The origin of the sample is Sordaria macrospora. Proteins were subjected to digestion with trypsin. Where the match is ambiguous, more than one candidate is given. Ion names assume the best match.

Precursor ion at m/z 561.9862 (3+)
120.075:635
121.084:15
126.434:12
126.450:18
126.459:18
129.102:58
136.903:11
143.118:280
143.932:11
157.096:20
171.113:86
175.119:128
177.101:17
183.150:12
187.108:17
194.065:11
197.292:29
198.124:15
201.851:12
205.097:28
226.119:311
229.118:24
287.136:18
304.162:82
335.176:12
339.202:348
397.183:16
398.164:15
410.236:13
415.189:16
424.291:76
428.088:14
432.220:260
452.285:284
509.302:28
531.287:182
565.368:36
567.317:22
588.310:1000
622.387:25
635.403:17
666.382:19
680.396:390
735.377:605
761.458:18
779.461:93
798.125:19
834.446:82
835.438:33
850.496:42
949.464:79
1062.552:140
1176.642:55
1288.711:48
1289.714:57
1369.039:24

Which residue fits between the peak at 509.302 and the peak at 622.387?
The spacing of 113.085 matches leucine or isoleucine (L/I), whose residue mass is 113.084.

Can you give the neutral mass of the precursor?
1682.937 Da, found by subtracting 1.00728 from the m/z and multiplying the difference by 3.

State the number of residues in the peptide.
15 amino acid residues.

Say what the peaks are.
588.310 = y5 | 735.377 = y6 | 680.396 = internal PQLILD | 339.202 = internal PQL | 226.119 = internal PQ | 452.285 = internal PQLI | 143.118 = a2 | 432.220 = y3 | 531.287 = y4 | 1062.552 = y9 | 175.119 = y1 | 171.113 = b2 | 304.162 = y2 | 834.446 = y7 | 949.464 = y8 | 129.102 = internal GV-CO | 1289.714 = y11 iso1 | 1288.711 = y11 | 850.496 = b8 | 565.368 = internal PQLIL | 509.302 = b5 | 205.097 = internal FG | 622.387 = b6 | 229.118 = internal LD | 157.096 = internal GV | 287.136 = y2-NH3 | 177.101 = internal FG-CO | 415.189 = y3-NH3 | 198.124 = internal PQ-CO

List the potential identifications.
  AVPQLILDVFGVQER, probability 99%

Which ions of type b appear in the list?
b2, b5, b6 and b8.

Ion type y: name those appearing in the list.
y1, y2, y3, y4, y5, y6, y7, y8, y9 and y11.

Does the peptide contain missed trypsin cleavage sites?
Zero.